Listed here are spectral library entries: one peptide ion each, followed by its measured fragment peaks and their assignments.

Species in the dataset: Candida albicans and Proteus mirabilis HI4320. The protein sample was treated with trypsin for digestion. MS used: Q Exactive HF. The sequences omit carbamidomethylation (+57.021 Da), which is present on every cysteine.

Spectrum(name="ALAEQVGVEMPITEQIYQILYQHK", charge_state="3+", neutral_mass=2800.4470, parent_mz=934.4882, mz=[120.081,129.102,130.066,142.062,157.097,157.134,159.092,169.076,173.092,175.119,183.150,185.128,201.087,201.122,211.144,229.118,235.119,240.098,242.114,256.107,256.165,258.108,266.160,273.135,284.102,284.171,286.139,292.129,294.182,301.129,312.191,322.187,329.146,334.187,385.208,400.198,405.213,412.230,441.234,442.235,448.231,513.267,561.312,569.290,575.292,679.342,688.381,801.463,808.384,901.511,909.428,1016.537,1017.528,1022.512,1092.573,1137.539,1138.521,1179.598,1278.662,1279.673,1337.614,1563.826,1773.934,1774.942], h=[16.06,36.62,38.82,14.66,43.77,60.64,45.00,19.32,20.07,25.17,47.17,73.34,62.06,13.90,31.32,14.89,72.51,29.61,14.66,17.71,40.09,29.00,17.21,100.00,15.56,38.65,45.41,14.04,22.05,54.64,16.50,27.93,42.60,16.39,22.95,47.90,15.62,13.90,13.90,14.47,14.20,16.74,18.71,22.41,35.40,25.66,41.43,16.70,14.64,17.59,43.95,18.07,14.01,31.67,32.30,15.94,16.30,29.71,18.85,19.43,15.93,14.44,19.52,23.90], annotation=["","y1-H2O","","","","a2","","","","","","b2","","","","","","","","","b3","","y2-H2O","","","y2","int GVE","","int PIT-H2O","","int PIT","","int AEQ","","b4","","int QIY","y3","int PITE","","","b5","","int PITEQ","y4","","y5","y6","","","","","y16++","","y8","","","","","","","y12","y14","y14 13C"])
Estimated confidence: near certain

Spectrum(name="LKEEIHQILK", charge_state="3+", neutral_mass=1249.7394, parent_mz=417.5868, mz=[120.081,129.102,130.087,136.076,147.113,155.092,157.097,157.134,158.092,166.061,167.081,173.129,175.119,181.108,183.113,185.091,185.129,187.145,197.128,199.180,201.122,209.104,215.138,219.113,225.159,231.097,242.148,242.187,251.150,257.139,260.196,266.125,269.107,271.173,285.134,288.202,294.181,306.159,322.187,338.161,356.171,361.196,365.218,371.230,379.207,427.208,484.318,490.242,491.227,501.338,508.252,509.241,512.289,564.352,586.367,619.280,637.307,638.399,649.349,720.385,732.366,735.389,736.390,750.394], h=[20.24,100.00,33.79,5.82,29.66,3.68,5.51,9.84,4.87,6.45,3.68,4.90,18.36,2.95,3.70,3.01,2.94,4.21,4.24,8.47,2.97,10.82,4.13,3.85,3.00,6.59,3.09,3.69,6.13,6.30,7.84,7.60,3.25,3.43,9.08,3.49,6.54,4.41,5.99,7.33,12.89,3.60,4.51,3.22,10.75,6.05,5.08,3.12,4.82,4.27,5.63,3.39,10.06,4.38,9.00,8.11,9.43,5.75,5.50,3.13,3.28,3.35,4.98,6.02], annotation=["","y1-H2O","y1-NH3","","y1","","","","","","","","","","","","","y3++","","","","","","","b2-NH3","","","b2","","","y2","","","","","","y7+++","","","","","","","b3","","","y4-NH3","","","y4","","","","","","","","y5","","","","","",""])
Estimated confidence: near certain

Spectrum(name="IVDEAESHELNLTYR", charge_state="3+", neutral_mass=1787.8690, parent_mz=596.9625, mz=[120.081,129.102,130.087,136.076,147.112,155.081,156.077,157.061,158.092,169.097,173.091,173.128,175.072,175.119,181.061,183.113,183.149,185.165,187.107,187.144,197.104,199.072,199.180,201.087,201.123,213.159,215.103,215.139,217.081,217.136,225.098,227.175,229.120,233.164,239.114,245.077,246.155,267.115,283.143,284.173,294.181,302.817,316.114,338.182,354.141,399.197,416.298,439.230,529.376,536.308,552.313,638.324,640.343,666.358,692.443,704.341,779.442,798.280,891.461,908.484,966.473,1045.547,1132.577,1261.596], h=[73.39,58.69,23.96,78.08,25.27,9.34,9.33,16.38,9.05,9.17,11.88,11.41,9.07,65.62,15.15,8.82,7.34,100.00,10.33,30.69,7.82,12.01,43.04,16.56,18.36,12.95,14.97,22.50,33.23,7.79,21.96,22.63,9.30,13.12,9.06,57.23,7.90,39.58,13.75,28.71,15.06,8.50,21.46,12.45,15.48,8.44,11.21,18.77,7.48,7.73,13.07,9.27,18.77,33.08,7.46,13.43,54.54,8.69,8.06,67.19,8.29,29.25,25.88,12.10], annotation=["","","","immonium Y","","","","","y1-NH3","","","","","y1","","","","a2","","","","","","","","b2","","","","","","","","","","","","","","","","","int DEA","y2","int ESH","","","y3","","","y4","","","y5","","","y6","","y7-NH3","y7","","y8","y9",""])
Estimated confidence: near certain